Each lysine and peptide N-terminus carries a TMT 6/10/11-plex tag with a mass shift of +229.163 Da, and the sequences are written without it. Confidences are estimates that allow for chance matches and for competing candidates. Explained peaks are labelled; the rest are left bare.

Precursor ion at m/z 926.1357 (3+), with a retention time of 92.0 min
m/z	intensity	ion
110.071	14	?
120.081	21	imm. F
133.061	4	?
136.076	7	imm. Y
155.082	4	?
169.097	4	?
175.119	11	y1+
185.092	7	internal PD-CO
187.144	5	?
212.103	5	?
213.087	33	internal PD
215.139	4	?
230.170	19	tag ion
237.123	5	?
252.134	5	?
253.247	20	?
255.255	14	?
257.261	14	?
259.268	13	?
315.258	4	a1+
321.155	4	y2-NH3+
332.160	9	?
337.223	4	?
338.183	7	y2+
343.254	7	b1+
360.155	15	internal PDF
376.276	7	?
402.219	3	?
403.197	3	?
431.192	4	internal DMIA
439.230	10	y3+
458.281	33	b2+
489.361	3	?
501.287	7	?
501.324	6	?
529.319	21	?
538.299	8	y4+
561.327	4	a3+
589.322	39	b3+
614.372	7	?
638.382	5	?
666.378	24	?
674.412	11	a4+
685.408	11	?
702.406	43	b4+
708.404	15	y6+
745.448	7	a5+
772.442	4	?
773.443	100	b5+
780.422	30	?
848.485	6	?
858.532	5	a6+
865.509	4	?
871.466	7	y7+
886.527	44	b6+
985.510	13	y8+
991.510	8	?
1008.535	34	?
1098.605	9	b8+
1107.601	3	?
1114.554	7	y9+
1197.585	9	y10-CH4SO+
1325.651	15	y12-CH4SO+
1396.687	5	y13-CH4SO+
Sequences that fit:
- LDMIAIPDFAAGAM(+15.99)ENYGLVTYR, probability 99%
Theoretical neutral mass: 2775.3815 Da; Backbone bonds with an ion: 15 of 22; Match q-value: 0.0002; Protein: Aminopeptidase (KIW84_051242, A0A9D4WJM1); Location: 312-334; Species: Pisum sativum

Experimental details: Sample origin: Lathyrus oleraceus subsp. oleraceus. The sample: material: seed protein isolate. Cleavage enzyme: trypsin. The instrument in this experiment was Q Exactive.